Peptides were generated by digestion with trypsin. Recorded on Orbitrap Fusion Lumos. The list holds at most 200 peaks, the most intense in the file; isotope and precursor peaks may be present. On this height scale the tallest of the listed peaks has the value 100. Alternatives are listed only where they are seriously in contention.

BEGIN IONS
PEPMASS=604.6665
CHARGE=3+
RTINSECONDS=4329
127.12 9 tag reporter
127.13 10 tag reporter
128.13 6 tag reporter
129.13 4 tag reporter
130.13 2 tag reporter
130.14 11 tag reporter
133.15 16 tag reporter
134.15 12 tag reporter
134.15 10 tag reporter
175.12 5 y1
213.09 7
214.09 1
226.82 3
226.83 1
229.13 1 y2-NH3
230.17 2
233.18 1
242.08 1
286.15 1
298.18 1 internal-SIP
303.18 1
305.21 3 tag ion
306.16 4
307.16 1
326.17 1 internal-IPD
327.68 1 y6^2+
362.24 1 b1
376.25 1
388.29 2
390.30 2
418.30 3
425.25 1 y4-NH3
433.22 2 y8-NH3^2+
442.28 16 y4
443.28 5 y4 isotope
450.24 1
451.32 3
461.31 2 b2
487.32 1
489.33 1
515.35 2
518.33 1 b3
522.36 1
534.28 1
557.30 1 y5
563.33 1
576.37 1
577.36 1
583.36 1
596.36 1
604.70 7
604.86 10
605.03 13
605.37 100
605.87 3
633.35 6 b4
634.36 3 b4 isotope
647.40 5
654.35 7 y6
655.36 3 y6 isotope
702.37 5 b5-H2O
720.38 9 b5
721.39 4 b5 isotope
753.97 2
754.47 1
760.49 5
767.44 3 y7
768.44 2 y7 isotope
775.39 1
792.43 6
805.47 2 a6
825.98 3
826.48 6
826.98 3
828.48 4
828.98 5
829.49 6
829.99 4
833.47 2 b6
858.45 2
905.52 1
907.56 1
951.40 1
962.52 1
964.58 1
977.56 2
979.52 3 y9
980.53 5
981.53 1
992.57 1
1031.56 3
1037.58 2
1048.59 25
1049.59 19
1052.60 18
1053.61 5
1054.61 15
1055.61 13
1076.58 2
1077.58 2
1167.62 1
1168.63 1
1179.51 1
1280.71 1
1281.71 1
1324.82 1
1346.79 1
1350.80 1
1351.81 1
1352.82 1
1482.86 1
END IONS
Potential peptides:
  (tmtpro)-GVGN(deam)SIPDIPDPVAR [99%]
Mods: a TMTpro tag on the N-terminus and deamidation on N4
Chemical formula: C73[13C]7H131N19[15N]2O26
Calculated mass: 1810.9750 Da
Error: +1.5 ppm
Matched intensity: 33%
Bond coverage: 11 of 14
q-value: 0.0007
Order not shown by the fragments: P7-D8, P12-A14